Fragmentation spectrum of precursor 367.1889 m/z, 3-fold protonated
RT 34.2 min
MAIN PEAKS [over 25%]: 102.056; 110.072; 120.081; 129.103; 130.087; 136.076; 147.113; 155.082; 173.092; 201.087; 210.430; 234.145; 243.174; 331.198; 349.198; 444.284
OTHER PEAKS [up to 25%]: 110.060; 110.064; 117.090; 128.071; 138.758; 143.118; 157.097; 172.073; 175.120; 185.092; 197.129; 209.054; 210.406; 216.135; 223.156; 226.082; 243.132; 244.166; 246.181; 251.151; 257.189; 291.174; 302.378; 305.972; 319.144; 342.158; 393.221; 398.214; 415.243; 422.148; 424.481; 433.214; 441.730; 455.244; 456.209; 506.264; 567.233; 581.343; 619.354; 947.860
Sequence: AENGFHLPSK
Match confidence: 99%
Lower-ranked matches: nothing close
Modified residues: none
Mass error: -0.9 ppm
Bonds covered: 7 of 9
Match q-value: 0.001
From protein: Aminotransferase (aspB, Q18BK6)
Location: 143-152
Precursor neutral mass: 1098.545 Da
Peak annotations:
* 147.113 = y1 +K
* 234.145 = y2 +S
* 331.198 = y3 +P
* 444.284 = y4 +L
* 581.343 = y5 +H
* 291.174 = y5^2
* 393.221 = y7^2 +GF
* 201.087 = b2 +AE
* 129.103 = y1-H2O
* 130.087 = y1-NH3
* 216.135 = y2-H2O
* 157.097 = y3-H2O^2
* 441.730 = y8-NH3^2
* 173.092 = a2
* 172.073 = int NG
* 185.092 = int PS
* 223.156 = int HL-CO
* 251.151 = int HL
* 342.158 = int GFH
* 455.244 = int GFHL
* 102.056 = imm. E
* 110.072 = imm. H
* 120.081 = imm. F

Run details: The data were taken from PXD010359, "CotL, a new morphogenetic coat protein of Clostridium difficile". The sample was taken from Clostridioides difficile 630. The proteins were cleaved with trypsin. Fragmentation was carried out by HCD, with Q Exactive HF as the instrument.